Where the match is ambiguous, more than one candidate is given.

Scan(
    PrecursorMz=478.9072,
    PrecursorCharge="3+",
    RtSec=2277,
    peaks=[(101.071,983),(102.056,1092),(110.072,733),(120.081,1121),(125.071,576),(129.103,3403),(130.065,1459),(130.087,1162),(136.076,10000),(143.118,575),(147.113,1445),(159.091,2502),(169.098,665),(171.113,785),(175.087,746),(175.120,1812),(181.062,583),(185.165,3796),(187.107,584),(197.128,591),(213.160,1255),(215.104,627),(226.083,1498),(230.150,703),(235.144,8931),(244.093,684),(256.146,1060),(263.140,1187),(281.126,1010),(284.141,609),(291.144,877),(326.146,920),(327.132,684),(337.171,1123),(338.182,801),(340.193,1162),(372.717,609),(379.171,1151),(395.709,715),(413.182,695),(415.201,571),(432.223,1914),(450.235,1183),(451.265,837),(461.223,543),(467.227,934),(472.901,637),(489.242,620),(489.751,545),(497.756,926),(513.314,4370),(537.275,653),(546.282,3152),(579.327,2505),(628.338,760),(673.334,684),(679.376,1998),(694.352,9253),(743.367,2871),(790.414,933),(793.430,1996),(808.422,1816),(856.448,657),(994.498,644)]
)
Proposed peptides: {"QNTPWETKW(ox)TK": "medium"}
Observed mass: 1433.700 Da
Assigned peaks:
147.11 y1 +K
450.24 y3 +W(ox)T
679.38 y5 +TK
340.19 y5++
808.42 y6 +E
994.50 y7 +W
497.76 y7++
546.28 y8++ +P
129.10 y1-H2O
130.09 y1-NH3
230.15 y2-H2O
432.22 y3-H2O
790.41 y6-H2O
395.71 y6-H2O++
489.24 y7-NH3++
537.28 y8-H2O++
226.08 b2-NH3
326.15 b3-H2O
327.13 b3-NH3
101.07 a1
472.90 precursor-H2O+++
413.18 internal PWE
102.06 Imm-E
159.09 Imm-W

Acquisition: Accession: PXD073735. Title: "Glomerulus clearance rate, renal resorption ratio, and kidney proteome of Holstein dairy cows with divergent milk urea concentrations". Source organism: Bos taurus. The sample: strain: German Holstein; material: kidney cortex and medulla; medium: total mixed ration, 15% crude protein. Digestion of the proteins employed trypsin. What were the spectra measured on? Q Exactive HF.